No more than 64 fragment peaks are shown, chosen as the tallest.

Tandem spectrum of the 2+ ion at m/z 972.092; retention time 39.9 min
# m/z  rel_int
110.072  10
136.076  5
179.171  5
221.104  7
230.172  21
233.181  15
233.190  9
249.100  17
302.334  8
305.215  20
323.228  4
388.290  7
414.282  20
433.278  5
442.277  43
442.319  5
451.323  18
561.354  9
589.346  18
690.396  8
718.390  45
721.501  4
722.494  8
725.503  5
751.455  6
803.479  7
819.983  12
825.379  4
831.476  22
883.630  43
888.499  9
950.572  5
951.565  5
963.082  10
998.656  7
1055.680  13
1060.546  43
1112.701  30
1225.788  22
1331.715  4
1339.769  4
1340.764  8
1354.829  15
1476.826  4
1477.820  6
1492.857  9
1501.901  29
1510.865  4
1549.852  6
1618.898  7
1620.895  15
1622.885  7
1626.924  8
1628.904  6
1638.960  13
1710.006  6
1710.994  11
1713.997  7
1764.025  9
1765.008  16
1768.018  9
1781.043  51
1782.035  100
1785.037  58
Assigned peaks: b3 (718.39), b1 (442.28), b7 (1060.55), y2 (883.63), y5 (1112.70), y8 (1501.90), b4 (831.48), y6 (1225.79), intact tag (305.22), a1 (414.28), b2 (589.35), y1 (451.32), y7 (1354.83), y4 (1055.68), precursor-18(2+) (963.08), imm H (110.07), a2 (561.35), b5 (888.50), b8 (1492.86), a3 (690.40), y3 (998.66), a4 (803.48), y8(2+) (751.46)
Putative peptide: [TMTpro]-HFELGGDK[TMTpro]K[TMTpro]
Confidence in the match: 99%
Theoretical neutral mass: 1942.1458 Da | Explained intensity: 47% | Backbone bonds with an ion: 8 of 8 | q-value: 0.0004 | Neutral mass: 1942.169 Da | Residues whose order the peaks leave open: none

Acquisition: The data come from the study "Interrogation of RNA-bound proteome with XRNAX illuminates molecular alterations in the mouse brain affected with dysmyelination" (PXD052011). The sample under study is from Mus musculus. Sample details: material: whole brain. Enzyme: trypsin. The peptide ions were fragmented by HCD; the mass spectrometer was Q Exactive HF-X.